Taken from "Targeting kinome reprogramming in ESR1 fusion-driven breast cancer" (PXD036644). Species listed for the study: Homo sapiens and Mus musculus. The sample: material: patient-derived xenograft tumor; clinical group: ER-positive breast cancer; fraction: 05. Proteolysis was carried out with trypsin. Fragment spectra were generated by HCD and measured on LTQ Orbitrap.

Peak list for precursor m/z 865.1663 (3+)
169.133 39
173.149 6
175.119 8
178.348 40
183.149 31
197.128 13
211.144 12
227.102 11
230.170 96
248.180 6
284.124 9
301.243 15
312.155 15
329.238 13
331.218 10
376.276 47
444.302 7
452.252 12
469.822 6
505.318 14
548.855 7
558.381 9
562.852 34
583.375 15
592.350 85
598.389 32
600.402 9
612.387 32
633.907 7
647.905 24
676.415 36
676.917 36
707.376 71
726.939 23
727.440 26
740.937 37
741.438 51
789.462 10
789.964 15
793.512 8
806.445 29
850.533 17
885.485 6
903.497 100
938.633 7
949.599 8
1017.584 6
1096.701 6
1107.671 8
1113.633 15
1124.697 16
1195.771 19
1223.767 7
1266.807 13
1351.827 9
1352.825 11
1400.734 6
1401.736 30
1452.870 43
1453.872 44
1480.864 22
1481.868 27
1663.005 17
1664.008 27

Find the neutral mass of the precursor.
2592.477 Da, i.e. (m/z − 1.00728) × 3.

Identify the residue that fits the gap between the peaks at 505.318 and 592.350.
The residue matching the gap of 87.032 is serine (S), residue mass 87.032.

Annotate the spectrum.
{"169.133": "internal PV-CO", "183.149": "internal PL-CO", "197.128": "internal PV", "211.144": "internal PL", "227.102": "internal EP", "230.170": "tag ion", "284.124": "internal GEP", "312.155": "internal PVD", "331.218": "b1", "376.276": "y1", "444.302": "b2", "452.252": "y6^2+", "505.318": "y2", "562.852": "b9^2+", "583.375": "b3-NH3", "592.350": "y3", "600.402": "b3", "612.387": "b10^2+", "647.905": "b11^2+", "676.415": "b12^2+", "676.917": "b12^2+ iso1", "707.376": "y4", "740.937": "b13^2+", "741.438": "b13^2+ iso1", "789.462": "b14^2+", "789.964": "b14^2+ iso1", "793.512": "b5-NH3", "806.445": "y5", "850.533": "b6-NH3", "885.485": "y6-H2O", "903.497": "y6", "949.599": "b7-NH3", "1096.701": "a9", "1107.671": "b9-NH3", "1113.633": "y8", "1124.697": "b9", "1195.771": "a10", "1223.767": "b10", "1351.827": "b12", "1352.825": "b12 iso1", "1452.870": "a13", "1453.872": "a13 iso1", "1480.864": "b13", "1481.868": "b13 iso1"}

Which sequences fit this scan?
{"(tmt)-TIRPLGVTGVAGEPLPVDSEK(tmt)": "near certain"}

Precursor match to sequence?
The computed m/z is 865.1704; the error is therefore -4.7 ppm.

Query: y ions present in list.
y1, y2, y3, y4, y5, y6 and y8.